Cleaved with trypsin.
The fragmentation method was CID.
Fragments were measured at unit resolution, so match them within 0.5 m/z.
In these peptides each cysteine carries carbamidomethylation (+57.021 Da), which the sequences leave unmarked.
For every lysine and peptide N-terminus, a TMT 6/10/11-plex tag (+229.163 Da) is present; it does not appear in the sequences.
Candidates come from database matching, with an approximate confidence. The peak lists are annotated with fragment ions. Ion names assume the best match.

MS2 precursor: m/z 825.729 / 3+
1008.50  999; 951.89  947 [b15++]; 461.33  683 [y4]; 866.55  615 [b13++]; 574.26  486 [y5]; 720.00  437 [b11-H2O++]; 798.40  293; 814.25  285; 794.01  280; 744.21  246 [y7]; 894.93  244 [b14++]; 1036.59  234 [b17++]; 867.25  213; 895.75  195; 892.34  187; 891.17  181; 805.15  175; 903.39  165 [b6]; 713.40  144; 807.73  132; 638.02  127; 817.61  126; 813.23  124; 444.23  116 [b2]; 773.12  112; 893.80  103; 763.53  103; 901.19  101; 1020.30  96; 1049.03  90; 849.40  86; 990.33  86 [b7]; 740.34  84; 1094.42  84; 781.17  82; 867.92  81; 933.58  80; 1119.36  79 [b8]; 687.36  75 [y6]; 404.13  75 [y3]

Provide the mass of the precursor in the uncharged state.
2474.165 Da = 3 × (m/z − 1.00728).

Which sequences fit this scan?
DVCVEASESSYQFGIIGNDR
Certainty: high, 99%
Runners-up: none close

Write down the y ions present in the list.
y3, y4, y5, y6 and y7.

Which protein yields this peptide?
182 kDa tankyrase-1-binding protein (Tnks1bp1, P58871, Mus musculus), residues 1105 to 1124.